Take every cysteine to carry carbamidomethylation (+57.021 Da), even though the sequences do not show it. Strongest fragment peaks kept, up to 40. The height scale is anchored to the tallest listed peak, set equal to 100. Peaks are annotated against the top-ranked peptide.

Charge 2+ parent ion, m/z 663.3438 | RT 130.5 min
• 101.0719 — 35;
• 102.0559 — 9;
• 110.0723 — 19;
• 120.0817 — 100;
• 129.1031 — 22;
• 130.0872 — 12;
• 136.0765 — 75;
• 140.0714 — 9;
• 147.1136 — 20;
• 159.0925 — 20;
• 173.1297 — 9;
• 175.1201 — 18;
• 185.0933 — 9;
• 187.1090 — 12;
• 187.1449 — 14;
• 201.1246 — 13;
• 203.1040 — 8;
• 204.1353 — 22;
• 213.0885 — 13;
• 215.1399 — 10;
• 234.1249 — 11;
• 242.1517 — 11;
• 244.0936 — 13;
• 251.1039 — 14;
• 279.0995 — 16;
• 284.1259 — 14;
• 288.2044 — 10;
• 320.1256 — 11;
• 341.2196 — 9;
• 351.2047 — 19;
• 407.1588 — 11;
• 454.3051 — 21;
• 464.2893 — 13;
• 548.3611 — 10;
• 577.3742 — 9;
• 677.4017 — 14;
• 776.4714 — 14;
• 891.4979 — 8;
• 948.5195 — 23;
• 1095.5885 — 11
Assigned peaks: y1 at 175.1201; y2 at 288.2044; y4 at 548.3611; y5 at 677.4017; y6 at 776.4714; y7 at 891.4979; y8 at 948.5195; y9 at 1095.5885; b2-H2O at 213.0885; a1 at 102.0559; a2 at 203.1040; int. FGD at 320.1256; immonium F at 120.0817
Candidate: ETFGDVEFILR
Confidence: very high
Modifications: none | Mass error: +5.1 ppm | Matched intensity: 35% | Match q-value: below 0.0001 | Protein match: Alpha-MPP (MAS2, A0A1D8PN84) | Position in protein: 480-490 | Protein's organism: Candida albicans

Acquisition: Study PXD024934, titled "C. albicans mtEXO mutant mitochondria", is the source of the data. Sample: Candida albicans. Sample conditions: material: isolated mitochondria; extract: FASP trypsin digest. Digested with trypsin. The spectra come from LTQ Orbitrap Elite, and fragmentation was by HCD.